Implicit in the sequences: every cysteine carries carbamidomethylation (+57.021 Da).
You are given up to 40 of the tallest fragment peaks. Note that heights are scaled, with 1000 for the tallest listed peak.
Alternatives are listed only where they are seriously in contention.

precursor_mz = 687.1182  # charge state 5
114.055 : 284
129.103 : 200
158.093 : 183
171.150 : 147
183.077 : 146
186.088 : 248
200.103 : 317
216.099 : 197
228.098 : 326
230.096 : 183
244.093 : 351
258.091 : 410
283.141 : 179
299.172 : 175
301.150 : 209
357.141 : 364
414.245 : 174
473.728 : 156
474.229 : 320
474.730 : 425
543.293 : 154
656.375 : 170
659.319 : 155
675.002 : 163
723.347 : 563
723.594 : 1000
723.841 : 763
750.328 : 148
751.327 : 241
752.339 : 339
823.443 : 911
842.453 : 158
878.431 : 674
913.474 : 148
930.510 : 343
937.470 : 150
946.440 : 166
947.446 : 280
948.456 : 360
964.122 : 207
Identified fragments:
878.431,y23+++
964.122,y25+++ +PC
114.055,b1 +[Acetyl]-A
228.098,b2 +N
357.141,b3 +E
129.103,y1-H2O
200.103,a2
Candidate sequences:
#1 [Acetyl]-ANEANPCPCDIGHKLEYGGMGHEVQVEHIK (low, 60%)
Measured neutral mass: 3430.555 Da

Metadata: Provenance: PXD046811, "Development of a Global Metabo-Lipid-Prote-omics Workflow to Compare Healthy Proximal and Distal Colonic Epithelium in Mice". The sample originates from Mus musculus. Conditions of this sample: genotype: wild type; health: healthy. The digesting enzyme was trypsin. The instrument in this experiment was Q Exactive HF-X; ions were fragmented by HCD.